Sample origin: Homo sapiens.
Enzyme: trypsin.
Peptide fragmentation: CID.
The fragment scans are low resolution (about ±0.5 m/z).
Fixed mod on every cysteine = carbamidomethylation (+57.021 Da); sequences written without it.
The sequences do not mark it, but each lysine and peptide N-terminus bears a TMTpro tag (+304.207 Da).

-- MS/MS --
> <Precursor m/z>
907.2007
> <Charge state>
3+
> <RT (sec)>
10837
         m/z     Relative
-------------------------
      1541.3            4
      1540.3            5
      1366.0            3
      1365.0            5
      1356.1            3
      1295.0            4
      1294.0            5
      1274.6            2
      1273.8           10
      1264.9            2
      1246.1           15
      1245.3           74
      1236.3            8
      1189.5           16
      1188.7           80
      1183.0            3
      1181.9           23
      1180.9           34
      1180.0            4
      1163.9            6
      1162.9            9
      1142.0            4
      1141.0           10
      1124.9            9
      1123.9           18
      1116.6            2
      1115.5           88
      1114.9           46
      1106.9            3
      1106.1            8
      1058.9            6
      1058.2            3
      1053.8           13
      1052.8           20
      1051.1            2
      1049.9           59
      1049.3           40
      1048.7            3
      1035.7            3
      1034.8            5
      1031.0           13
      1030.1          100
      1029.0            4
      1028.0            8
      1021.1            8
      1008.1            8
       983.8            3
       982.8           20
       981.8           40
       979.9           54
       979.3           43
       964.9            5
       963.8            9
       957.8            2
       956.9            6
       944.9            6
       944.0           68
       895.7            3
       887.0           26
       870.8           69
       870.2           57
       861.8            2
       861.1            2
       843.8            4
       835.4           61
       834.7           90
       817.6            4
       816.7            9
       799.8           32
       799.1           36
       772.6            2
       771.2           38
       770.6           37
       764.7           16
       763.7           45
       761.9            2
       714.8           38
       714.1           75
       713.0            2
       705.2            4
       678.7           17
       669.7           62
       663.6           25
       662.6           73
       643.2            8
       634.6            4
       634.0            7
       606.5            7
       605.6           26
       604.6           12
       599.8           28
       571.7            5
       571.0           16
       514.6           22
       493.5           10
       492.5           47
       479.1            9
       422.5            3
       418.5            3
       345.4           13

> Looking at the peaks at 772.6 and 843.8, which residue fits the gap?
Subtraction gives 71.2, which matches the residue mass of alanine (A) (71.0).

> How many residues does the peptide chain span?
Residue count: 26.

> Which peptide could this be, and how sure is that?
LSVPAALALGSAALGAAFATGLFLGR [0.99]

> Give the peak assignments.
345.4 is y3+, 418.5 is b1+, 479.1 is b7++, 492.5 is y4+, 493.5 is y4+ M+1, 514.6 is b8++, 599.8 is b10++, 604.6 is b3+, 605.6 is y5+, 606.5 is y5+ M+1, 643.2 is b11++, 662.6 is y6+, 663.6 is y6+ M+1, 678.7 is b12++, 705.2 is b13-H2O++, 714.1 is b13++, 763.7 is y7+, 764.7 is y7+ M+1, 770.6 is b14++, 772.6 is b5+, 799.1 is b15++, 816.7 is y8-H2O+, 834.7 is y8+, 843.8 is b6+, 870.2 is b17++, 944.0 is b18++, 956.9 is b7+, 957.8 is b7+ M+1, 963.8 is y9-H2O+, 964.9 is y9-H2O+ M+1, 979.3 is b19++, 981.8 is y9+, 982.8 is y9+ M+1, 1021.1 is b20-H2O++, 1028.0 is b8+, 1029.0 is b8+ M+1, 1034.8 is y10-H2O+, 1049.3 is b21-H2O++, 1052.8 is y10+, 1053.8 is y10+ M+1, 1106.1 is b22-H2O++, 1114.9 is b22++, 1123.9 is y11+, 1124.9 is y11+ M+1, 1141.0 is b9+, 1142.0 is b9+ M+1, 1162.9 is y12-H2O+, 1180.9 is y12+, 1181.9 is y12+ M+1, 1294.0 is y13+, 1295.0 is y13+ M+1, 1356.1 is b12+, 1365.0 is y14+, 1366.0 is y14+ M+1, 1540.3 is b14+, 1541.3 is b14+ M+1

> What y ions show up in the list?
y3, y4, y5, y6, y7, y8, y9, y10, y11, y12, y13 and y14.

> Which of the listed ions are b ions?
b1, b3, b5, b6, b7, b8, b9, b10, b11, b12, b13, b14, b15, b17, b18, b19 and b22.

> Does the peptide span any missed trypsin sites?
No site was missed.

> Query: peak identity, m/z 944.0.
The peak at m/z 944.0 belongs to b18++, i.e. the first 18 residues (LSVPAALALGSAALGAAF), charge 2+.